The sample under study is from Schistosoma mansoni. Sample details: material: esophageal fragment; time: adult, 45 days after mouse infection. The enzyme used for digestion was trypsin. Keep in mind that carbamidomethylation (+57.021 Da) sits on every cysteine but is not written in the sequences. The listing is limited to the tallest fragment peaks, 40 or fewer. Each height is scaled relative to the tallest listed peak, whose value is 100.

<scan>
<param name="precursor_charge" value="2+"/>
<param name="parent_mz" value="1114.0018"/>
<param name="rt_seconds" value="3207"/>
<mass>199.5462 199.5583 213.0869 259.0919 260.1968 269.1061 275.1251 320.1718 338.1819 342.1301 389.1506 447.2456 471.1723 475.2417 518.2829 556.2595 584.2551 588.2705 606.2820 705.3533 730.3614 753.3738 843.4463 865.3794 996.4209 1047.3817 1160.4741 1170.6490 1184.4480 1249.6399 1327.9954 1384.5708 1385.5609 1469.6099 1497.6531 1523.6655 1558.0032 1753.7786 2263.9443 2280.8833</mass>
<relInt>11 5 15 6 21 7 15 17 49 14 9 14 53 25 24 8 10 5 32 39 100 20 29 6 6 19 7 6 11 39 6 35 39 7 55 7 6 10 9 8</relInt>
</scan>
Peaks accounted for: 213.0869 internal-PD; 259.0919 internal-EE; 260.1968 y2; 269.1061 internal-HM; 275.1251 internal-HH; 320.1718 b3-H2O; 338.1819 b3; 342.1301 internal-PDE; 389.1506 internal-CLD; 447.2456 a4; 471.1723 internal-PDEE; 475.2417 b4; 518.2829 y4; 584.2551 internal-PDEEI; 588.2705 b5-H2O; 606.2820 b5; 705.3533 b6; 730.3614 y6; 843.4463 y7; 865.3794 b7; 996.4209 b8; 1384.5708 b11; 1497.6531 b12
Putative peptide: SIHHMVCMCLDIPDEEIK 99%
Modified residues: only the fixed ones; Formula: C93H151N25O30S4; Calculated monoisotopic mass: 2225.9942 Da; Error: -2.3 ppm; Bond coverage: 10 of 17; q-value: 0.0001; Observed mass: 2225.989 Da